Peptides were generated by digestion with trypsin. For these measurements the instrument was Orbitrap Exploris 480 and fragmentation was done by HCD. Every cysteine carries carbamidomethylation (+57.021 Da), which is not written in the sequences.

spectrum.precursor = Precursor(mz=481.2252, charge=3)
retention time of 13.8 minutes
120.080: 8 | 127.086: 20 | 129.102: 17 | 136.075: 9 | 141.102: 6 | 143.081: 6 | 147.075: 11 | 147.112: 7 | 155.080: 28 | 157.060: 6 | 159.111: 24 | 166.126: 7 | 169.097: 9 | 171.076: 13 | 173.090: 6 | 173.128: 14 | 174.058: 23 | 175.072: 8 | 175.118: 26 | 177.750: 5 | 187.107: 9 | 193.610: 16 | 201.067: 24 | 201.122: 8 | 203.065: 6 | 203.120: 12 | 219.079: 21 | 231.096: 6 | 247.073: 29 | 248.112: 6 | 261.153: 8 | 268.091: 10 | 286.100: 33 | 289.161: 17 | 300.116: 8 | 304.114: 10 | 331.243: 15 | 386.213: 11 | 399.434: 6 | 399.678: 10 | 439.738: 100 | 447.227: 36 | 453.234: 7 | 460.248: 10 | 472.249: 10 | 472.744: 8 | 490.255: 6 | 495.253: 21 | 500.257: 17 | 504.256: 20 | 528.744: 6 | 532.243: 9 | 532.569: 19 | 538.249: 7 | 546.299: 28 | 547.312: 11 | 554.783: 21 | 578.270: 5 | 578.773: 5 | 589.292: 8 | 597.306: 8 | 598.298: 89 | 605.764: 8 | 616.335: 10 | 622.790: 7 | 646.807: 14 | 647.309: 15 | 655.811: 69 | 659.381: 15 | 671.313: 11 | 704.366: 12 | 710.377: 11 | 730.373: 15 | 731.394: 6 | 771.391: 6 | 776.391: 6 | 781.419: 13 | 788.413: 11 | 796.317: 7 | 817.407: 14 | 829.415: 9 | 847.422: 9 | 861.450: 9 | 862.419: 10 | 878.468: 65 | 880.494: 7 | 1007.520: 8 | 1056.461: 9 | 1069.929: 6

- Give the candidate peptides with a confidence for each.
  1) MDSTEPAYSEK[Dimethyl]R	strong, 90%

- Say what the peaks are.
  439.738 y7^2 | 598.298 y10^2 | 655.811 y11^2 | 878.468 y7 | 286.100 internal-DST-18 | 247.073 b2 | 175.118 y1 | 495.253 y8-18^2 | 554.783 y9^2 | 219.079 a2 | 504.256 y8^2 | 647.309 y11-18^2 iso1 | 331.243 y2 | 646.807 y11-18^2 | 781.419 y6 | 710.377 y5 | 547.312 y4 | 304.114 internal-DST | 861.450 y7-17 | 169.097 internal-PA | 136.075 imm. Y | 175.072 internal-DS-28 | 589.292 y10-18^2 | 166.126 y2^2 | 141.102 internal-PA-28 | 231.096 internal-TE | 203.065 internal-DS

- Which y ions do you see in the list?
  y1, y2, y4, y5, y6, y7, y8, y9, y10 and y11.